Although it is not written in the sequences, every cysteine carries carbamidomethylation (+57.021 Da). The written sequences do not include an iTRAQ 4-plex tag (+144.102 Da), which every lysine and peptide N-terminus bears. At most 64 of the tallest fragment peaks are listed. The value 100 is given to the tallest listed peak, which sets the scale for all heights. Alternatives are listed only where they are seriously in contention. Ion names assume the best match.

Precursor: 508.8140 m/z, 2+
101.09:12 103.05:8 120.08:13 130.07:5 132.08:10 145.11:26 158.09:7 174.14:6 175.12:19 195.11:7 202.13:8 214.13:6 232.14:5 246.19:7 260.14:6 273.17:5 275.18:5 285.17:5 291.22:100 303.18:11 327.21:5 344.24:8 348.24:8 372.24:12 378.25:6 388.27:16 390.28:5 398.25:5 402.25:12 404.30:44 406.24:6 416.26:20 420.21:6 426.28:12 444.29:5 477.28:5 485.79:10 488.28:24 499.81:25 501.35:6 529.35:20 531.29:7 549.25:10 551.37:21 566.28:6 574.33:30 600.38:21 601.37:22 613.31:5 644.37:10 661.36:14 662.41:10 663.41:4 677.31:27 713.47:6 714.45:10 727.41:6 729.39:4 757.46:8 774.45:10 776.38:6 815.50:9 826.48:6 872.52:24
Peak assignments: 175.12 -> y1 +R | 488.28 -> y4 +ALE | 601.37 -> y5 +L | 714.45 -> y6 +L | 815.50 -> y7 +T | 202.13 -> b1 +G | 303.18 -> b2 +T | 416.26 -> b3 +L | 529.35 -> b4 +L | 600.38 -> b5 +A | 713.47 -> b6 +L | 158.09 -> y1-17 | 285.17 -> b2-18 | 398.25 -> b3-18 | 174.14 -> a1 | 275.18 -> a2 | 388.27 -> a3 | 501.35 -> a4 | 499.81 -> precursor-18^2 | 145.11 -> whole tag
Candidate sequences:
  GTLLALER (99%)
Modifications: only the fixed ones; Formula: C42[13C]3H81N12[15N]O13; Calculated mass: 1015.6148 Da; Error: -1.3 ppm; Explained intensity: 34%; Backbone bonds with an ion: 7 of 7; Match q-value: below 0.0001; Source protein: Thrombospondin-1 (THBS1, P07996); Residues: 102-109

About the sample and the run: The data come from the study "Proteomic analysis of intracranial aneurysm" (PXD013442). Biological source: Homo sapiens. Conditions of this sample: material: brain vessel tissue; groups in itraq mix: control and three intracranial aneurysm subgroups (pooled). The enzyme used for digestion was trypsin. Note that the data were acquired on LTQ Orbitrap with HCD fragmentation.